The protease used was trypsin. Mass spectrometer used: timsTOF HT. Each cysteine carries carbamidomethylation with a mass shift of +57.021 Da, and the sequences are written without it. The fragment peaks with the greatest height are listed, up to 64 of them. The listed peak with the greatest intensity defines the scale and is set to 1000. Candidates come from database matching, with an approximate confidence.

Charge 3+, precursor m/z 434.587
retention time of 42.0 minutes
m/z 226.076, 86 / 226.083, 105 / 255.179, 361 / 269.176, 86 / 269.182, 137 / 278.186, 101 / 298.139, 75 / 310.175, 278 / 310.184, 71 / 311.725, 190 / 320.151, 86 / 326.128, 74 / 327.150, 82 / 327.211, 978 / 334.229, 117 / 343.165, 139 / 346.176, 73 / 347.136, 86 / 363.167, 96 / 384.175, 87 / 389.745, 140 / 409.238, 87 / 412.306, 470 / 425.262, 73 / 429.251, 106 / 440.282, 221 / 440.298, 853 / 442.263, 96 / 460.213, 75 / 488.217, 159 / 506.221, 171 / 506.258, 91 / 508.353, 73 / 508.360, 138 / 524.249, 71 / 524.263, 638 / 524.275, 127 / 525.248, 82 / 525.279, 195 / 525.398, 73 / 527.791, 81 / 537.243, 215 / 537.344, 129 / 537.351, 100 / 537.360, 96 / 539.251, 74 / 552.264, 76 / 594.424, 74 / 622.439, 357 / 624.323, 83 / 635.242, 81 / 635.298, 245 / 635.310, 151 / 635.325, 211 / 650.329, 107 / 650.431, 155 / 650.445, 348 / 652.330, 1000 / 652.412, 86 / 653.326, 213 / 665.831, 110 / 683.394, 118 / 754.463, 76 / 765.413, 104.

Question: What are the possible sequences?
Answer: GLRIPIQDVYK [99%]

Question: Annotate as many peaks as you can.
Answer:
652.330: y5
327.211: b3
440.298: b4
622.439: a6
310.175: y2
635.298: y5-NH3
506.221: QDVY internal
650.431: b6
389.745: b7 2+
269.182: b5 2+
524.275: y4
765.413: y6
537.351: b5
506.258: y4-H2O
409.238: y3
310.184: b3-NH3

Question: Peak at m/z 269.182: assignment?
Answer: m/z 269.182 = b5 2+; the first 5 residues (GLRIP), charge 2+.

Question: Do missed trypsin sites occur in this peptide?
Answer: The number of missed sites is 1: after R3.

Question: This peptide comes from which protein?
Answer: Elongation factor 1-alpha (tuf, A0ABY6HQ50), residues 234 to 244.